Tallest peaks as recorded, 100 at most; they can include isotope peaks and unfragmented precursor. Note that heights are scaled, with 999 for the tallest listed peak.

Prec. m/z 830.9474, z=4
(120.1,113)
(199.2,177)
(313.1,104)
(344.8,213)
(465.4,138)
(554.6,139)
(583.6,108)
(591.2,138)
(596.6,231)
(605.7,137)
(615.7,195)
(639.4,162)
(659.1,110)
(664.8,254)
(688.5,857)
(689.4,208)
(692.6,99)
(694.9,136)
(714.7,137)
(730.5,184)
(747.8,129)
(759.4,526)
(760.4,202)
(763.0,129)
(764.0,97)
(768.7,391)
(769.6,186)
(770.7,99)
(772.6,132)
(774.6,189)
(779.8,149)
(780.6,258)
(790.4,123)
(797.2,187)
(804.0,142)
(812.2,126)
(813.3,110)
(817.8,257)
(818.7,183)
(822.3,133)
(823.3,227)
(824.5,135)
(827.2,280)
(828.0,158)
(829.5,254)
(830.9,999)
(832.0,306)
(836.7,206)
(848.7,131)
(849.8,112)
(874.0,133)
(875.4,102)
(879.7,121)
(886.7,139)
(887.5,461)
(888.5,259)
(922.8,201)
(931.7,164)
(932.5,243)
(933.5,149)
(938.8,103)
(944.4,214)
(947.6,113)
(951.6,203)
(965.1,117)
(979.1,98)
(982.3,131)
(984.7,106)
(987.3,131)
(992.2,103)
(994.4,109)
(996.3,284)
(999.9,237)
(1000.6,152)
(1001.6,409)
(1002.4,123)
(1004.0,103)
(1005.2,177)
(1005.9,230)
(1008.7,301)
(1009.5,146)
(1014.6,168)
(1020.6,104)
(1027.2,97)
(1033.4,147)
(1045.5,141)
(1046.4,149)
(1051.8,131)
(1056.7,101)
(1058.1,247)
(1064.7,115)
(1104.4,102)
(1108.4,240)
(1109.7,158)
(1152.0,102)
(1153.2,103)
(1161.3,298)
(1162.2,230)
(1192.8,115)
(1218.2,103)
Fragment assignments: 120.1 imm F, 688.5 y6, 689.4 y6 isotope, 759.4 y7, 760.4 y7 isotope, 763.0 b12^2, 887.5 y8, 888.5 y8 isotope, 931.7 b15^2, 996.3 b16-H2O^2, 1000.6 y9, 1005.2 b16^2, 1161.3 b19^2
Likeliest peptide: EC(cam)SKLPLRITYYHLSFPTNIQAPAVVFR
Probability: 98%
Calculated monoisotopic mass: 3319.7540 Da | Mass error: +2.0 ppm | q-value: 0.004 | Neutral mass: 3319.760 Da

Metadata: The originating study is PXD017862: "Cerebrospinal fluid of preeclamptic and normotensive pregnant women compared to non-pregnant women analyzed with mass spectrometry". Organism(s): Homo sapiens. Sample details: material: cerebrospinal fluid; clinical group: non-pregnant. The digestion used trypsin. Mass spectrometer: Orbitrap Fusion Lumos. Fragmentation method: HCD. Low-resolution MS/MS; allow 0.5 m/z on fragment masses.